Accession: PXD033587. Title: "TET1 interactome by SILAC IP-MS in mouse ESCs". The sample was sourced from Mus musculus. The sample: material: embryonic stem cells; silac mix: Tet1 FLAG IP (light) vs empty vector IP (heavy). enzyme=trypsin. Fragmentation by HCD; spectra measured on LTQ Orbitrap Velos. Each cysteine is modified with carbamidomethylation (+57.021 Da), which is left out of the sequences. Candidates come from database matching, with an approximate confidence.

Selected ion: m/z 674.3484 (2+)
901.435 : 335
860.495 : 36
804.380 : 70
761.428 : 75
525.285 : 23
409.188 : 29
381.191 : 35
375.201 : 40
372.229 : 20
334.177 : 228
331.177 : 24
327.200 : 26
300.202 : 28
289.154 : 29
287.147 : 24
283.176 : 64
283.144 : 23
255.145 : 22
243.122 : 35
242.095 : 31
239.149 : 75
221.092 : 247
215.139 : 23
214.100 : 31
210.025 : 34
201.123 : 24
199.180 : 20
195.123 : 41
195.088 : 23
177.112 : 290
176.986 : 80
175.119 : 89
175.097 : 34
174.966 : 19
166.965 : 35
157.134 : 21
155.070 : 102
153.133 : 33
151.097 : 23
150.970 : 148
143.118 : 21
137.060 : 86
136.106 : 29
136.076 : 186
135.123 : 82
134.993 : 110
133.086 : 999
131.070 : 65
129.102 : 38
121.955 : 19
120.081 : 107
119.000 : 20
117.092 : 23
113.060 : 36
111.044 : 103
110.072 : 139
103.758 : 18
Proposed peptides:
* YGLLPSTSNDFK[Label:13C(6)], 0.99
Mods: a heavy SILAC label on K12; Calculated monoisotopic mass: 1346.6814 Da; Precursor error: +0.7 ppm; Matched intensity: 30%; Protein: Zinc finger and BTB domain containing 10 (Zbtb10, E9Q8X5); Protein's organism: Mus musculus; Residues whose order the peaks leave open: Y1-G2, S6-D10
Matched peaks:
901.435 : 335 <y8>
860.495 : 36 <?>
804.380 : 70 <y7>
761.428 : 75 <?>
525.285 : 23 <?>
409.188 : 29 <?>
381.191 : 35 <?>
375.201 : 40 <?>
372.229 : 20 <?>
334.177 : 228 <b3>
331.177 : 24 <?>
327.200 : 26 <?>
300.202 : 28 <y2>
289.154 : 29 <?>
287.147 : 24 <?>
283.176 : 64 <y2-NH3>
283.144 : 23 <?>
255.145 : 22 <?>
243.122 : 35 <?>
242.095 : 31 <?>
239.149 : 75 <?>
221.092 : 247 <b2>
215.139 : 23 <?>
214.100 : 31 <?>
210.025 : 34 <?>
201.123 : 24 <?>
199.180 : 20 <?>
195.123 : 41 <?>
195.088 : 23 <?>
177.112 : 290 <?>
176.986 : 80 <?>
175.119 : 89 <?>
175.097 : 34 <?>
174.966 : 19 <?>
166.965 : 35 <?>
157.134 : 21 <?>
155.070 : 102 <?>
153.133 : 33 <y1>
151.097 : 23 <?>
150.970 : 148 <?>
143.118 : 21 <?>
137.060 : 86 <?>
136.106 : 29 <y1-NH3>
136.076 : 186 <immonium Y>
135.123 : 82 <y1-H2O>
134.993 : 110 <?>
133.086 : 999 <?>
131.070 : 65 <?>
129.102 : 38 <?>
121.955 : 19 <?>
120.081 : 107 <immonium F>
119.000 : 20 <?>
117.092 : 23 <?>
113.060 : 36 <?>
111.044 : 103 <?>
110.072 : 139 <?>
103.758 : 18 <?>